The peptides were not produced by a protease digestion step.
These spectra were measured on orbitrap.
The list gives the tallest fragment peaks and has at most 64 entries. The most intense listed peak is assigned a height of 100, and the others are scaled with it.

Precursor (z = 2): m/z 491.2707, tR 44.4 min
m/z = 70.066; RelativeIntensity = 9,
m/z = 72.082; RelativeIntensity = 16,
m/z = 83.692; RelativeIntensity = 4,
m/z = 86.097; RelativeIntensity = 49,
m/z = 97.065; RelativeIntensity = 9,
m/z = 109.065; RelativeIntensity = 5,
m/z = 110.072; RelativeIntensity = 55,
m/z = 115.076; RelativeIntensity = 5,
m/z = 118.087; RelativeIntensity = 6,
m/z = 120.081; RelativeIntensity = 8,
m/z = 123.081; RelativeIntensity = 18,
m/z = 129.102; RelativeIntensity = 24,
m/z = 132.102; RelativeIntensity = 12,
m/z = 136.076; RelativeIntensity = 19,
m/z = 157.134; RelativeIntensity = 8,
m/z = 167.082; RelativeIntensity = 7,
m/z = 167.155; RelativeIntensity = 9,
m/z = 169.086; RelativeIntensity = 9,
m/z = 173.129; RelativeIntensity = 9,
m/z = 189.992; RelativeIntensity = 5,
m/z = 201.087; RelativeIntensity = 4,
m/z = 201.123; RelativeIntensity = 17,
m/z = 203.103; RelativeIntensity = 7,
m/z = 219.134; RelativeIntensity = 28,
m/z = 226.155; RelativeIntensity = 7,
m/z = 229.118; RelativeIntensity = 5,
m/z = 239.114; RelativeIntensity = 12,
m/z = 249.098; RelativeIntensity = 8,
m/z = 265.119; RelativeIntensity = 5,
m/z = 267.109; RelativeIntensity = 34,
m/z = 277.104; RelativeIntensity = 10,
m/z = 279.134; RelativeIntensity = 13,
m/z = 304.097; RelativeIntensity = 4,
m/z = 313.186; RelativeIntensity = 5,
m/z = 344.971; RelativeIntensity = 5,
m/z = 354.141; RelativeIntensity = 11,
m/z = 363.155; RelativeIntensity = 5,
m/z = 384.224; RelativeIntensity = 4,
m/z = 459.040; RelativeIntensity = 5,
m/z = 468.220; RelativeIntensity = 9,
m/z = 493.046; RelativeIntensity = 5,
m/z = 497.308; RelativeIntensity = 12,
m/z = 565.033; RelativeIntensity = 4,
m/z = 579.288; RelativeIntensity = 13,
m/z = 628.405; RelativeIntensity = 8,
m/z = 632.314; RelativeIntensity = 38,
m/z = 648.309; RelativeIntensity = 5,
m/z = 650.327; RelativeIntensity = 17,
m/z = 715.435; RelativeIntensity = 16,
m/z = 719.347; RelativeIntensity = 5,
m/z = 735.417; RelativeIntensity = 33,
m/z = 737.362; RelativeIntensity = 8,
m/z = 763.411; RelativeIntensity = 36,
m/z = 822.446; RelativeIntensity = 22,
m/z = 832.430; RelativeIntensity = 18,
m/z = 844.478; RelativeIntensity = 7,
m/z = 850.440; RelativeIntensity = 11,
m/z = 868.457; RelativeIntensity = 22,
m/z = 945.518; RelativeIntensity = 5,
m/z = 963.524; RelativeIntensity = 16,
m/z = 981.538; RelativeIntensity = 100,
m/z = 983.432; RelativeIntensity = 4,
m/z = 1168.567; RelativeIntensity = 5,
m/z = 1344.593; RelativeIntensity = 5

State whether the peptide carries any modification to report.
No modification to report.

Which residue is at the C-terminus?
Leucine or isoleucine (L/I)

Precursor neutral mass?
980.527 Da, which is the difference m/z − 1.00728 multiplied by 2.

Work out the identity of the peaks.
132.102: y1
219.134: y2
628.405: y6
715.435: y7
844.478: y8
267.109: b2
354.141: b3
579.288: b5
650.327: b6
763.411: b7
850.440: b8
201.123: y2-H2O
249.098: b2-H2O
632.314: b6-H2O
832.430: b8-H2O
239.114: a2
735.417: a7
822.446: a8
981.538: prec
226.155: internal PK
313.186: internal SPK
384.224: internal SPKA
497.308: internal PKALS
70.066: immonium P
86.097: immonium L/I
110.072: immonium H

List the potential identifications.
HESPKALSI
Est. probability: 99%
Alternatives: none